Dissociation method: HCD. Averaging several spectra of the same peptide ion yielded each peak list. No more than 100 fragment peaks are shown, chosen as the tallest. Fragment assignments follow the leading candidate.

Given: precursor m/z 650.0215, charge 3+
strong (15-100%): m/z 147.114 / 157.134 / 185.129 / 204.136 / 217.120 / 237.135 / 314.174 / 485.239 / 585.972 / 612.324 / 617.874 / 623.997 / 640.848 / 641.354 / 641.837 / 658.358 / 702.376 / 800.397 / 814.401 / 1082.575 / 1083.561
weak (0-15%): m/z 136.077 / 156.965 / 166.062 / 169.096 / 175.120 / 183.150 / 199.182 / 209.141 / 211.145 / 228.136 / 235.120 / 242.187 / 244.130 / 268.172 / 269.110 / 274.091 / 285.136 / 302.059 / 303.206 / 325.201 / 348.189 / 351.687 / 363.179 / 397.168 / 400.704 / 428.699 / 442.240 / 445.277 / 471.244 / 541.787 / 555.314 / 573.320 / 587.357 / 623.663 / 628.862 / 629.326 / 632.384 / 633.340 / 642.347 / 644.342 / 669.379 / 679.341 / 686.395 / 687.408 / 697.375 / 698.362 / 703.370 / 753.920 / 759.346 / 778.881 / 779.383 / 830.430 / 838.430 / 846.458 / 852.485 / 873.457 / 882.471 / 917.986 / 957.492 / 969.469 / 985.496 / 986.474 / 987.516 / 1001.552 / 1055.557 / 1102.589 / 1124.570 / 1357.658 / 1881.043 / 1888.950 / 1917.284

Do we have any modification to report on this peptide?
No, none to report.

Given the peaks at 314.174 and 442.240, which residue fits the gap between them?
The gap equals 128.066 and corresponds to glutamine (Q), which has a residue mass of 128.059.

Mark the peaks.
147.114: y1
204.136: y2
303.206: y3
445.277: y5
587.357: y7
702.376: y8
351.687: y8++
1001.552: y11
1102.589: y12
633.340: y13++
697.375: y14++
753.920: y15++
882.471: y17++
917.986: y18++
612.324: y18+++
185.129: b2
314.174: b3
442.240: b4
555.314: b5
846.458: b7
873.457: y17-H2O++
987.516: b9-NH3
779.383: b15-NH3++
157.134: a2
644.342: prec-NH3+++
228.136: int. AVG
136.077: immonium Y
703.370: y8 isotope

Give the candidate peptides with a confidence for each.
IAEQLKYTGNKDAAAAVGK, 99%